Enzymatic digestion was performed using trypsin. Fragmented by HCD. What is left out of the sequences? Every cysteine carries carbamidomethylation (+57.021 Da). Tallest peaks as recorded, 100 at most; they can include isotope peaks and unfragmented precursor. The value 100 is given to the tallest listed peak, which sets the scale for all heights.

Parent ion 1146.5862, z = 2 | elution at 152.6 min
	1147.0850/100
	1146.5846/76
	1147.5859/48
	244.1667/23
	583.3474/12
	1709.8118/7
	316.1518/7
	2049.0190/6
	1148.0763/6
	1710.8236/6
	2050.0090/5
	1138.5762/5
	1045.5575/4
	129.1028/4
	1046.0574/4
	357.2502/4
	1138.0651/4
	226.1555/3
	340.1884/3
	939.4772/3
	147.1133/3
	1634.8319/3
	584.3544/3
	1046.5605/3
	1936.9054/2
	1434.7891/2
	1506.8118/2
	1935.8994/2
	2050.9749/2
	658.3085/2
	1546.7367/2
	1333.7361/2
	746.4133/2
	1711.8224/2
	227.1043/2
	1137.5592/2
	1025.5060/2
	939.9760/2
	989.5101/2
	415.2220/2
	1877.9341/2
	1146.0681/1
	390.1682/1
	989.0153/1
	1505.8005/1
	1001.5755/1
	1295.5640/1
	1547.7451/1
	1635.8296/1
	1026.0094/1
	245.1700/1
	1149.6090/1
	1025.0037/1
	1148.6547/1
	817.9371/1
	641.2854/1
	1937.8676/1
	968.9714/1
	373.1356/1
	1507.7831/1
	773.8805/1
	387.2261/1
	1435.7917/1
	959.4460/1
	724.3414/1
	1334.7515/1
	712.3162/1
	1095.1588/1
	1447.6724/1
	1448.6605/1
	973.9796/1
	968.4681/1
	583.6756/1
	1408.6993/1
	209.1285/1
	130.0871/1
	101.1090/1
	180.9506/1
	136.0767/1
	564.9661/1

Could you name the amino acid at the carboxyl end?
Lysine, written K.

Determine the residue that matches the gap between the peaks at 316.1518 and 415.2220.
Observed 99.0702, residue mass 99.0684, matched to valine (V).

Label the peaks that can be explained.
mz,ion
147.1133,y1 +K
244.1667,y2 +P
357.2502,y3 +L
583.3474,y5 +PE
746.4133,y6 +Y
1001.5755,y8 +RV
1148.6547,y9 +F
1333.7361,y11 +GQ
1434.7891,y12 +T
1505.8005,y13 +A
1634.8319,y14 +E
817.9371,y14²⁺
1877.9341,y16 +NE
939.4772,y16²⁺
989.0153,y17²⁺ +V
1045.5575,y18²⁺ +L
316.1518,b3 +SDL
415.2220,b4 +V
658.3085,b6 +NE
959.4460,b9 +EAT
1447.6724,b13
724.3414,b13²⁺
1546.7367,b14 +V
773.8805,b14²⁺
1709.8118,b15 +Y
1935.8994,b17 +PE
968.4681,b17²⁺
2049.0190,b18 +L
1025.0037,b18²⁺
129.1028,y1-H2O
130.0871,y1-NH3
226.1555,y2-H2O
641.2854,b6-NH3
387.2261,a4
1137.5592,prec-H2O²⁺
1138.0651,prec-NH3²⁺
1146.5846,prec²⁺
227.1043,PE internal
340.1884,PEL internal
373.1356,NEE internal
390.1682,YPE internal
101.1090,imm(K)
136.0767,imm(Y)
245.1700,y2 isotope
584.3544,y5 isotope
939.9760,y16²⁺ isotope
968.9714,b17²⁺ isotope
989.5101,y17²⁺ isotope
1025.5060,b18²⁺ isotope
1026.0094,b18²⁺ 2nd isotope
1046.0574,y18²⁺ isotope
1046.5605,y18²⁺ 2nd isotope
1138.5762,prec-NH3²⁺ isotope
1147.0850,prec²⁺ isotope
1147.5859,prec²⁺ 2nd isotope
1435.7917,y12 isotope
1547.7451,b14 isotope
1635.8296,y14 isotope
1710.8236,b15 isotope
1711.8224,b15 2nd isotope
1936.9054,b17 isotope
2050.0090,b18 isotope

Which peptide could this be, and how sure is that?
#1 SDLVNEEATGQFRVYPELPK	0.99

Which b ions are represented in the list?
b3, b4, b6, b9, b13, b14, b15, b17 and b18.

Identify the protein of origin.
Cell adhesion molecule CEACAM5 (CEACAM5, P06731), residues 127 to 146.

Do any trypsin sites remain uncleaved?
1 found, after R13.